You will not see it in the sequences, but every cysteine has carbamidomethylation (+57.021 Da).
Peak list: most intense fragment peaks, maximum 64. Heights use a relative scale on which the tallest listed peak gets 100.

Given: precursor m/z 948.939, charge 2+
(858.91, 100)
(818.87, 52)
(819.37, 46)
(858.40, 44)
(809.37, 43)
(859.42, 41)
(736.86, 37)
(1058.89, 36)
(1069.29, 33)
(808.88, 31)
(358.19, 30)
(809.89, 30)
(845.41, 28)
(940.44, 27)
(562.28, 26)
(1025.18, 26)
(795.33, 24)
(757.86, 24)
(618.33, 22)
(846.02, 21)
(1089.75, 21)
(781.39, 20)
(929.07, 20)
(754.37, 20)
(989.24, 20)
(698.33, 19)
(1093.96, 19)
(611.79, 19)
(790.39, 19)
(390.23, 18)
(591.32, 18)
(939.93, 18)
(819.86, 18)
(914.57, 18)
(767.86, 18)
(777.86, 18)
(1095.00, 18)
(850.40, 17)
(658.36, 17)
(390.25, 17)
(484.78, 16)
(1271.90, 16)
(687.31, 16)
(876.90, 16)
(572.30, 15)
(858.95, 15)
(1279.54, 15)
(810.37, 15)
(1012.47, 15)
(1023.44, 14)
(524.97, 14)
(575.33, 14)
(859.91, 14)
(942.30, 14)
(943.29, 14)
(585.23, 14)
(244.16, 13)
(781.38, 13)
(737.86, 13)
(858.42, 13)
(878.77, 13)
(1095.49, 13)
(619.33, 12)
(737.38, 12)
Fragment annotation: 562.28: y5+; 790.39: y7+; 1279.54: y11+; 754.37: y13++; 818.87: y14++; 390.23: b3+; 618.33: b5+; 736.86: b12++; 808.88: b14++; 858.40: b15++; 939.93: parent-H2O++
Interpretation: FIEVECSNKDLHSGVY - 99%
Calculated mass: 1895.8724 Da; Matched intensity: 21%; Organism: Homo sapiens; Observed mass: 1895.863 Da; Order not fixed by the main ion series: F1-I2, V4-E5, C6-K9, D10-L11, S13-G14

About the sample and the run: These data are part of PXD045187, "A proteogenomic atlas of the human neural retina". The sample material stems from Homo sapiens. Conditions of this sample: material: neural retina; clinical group: healthy (no visual impairment). Protein cleavage by chymotrypsin. Spectrometer: timsTOF Pro 2. MS2 resolution: low (0.5 m/z tolerance).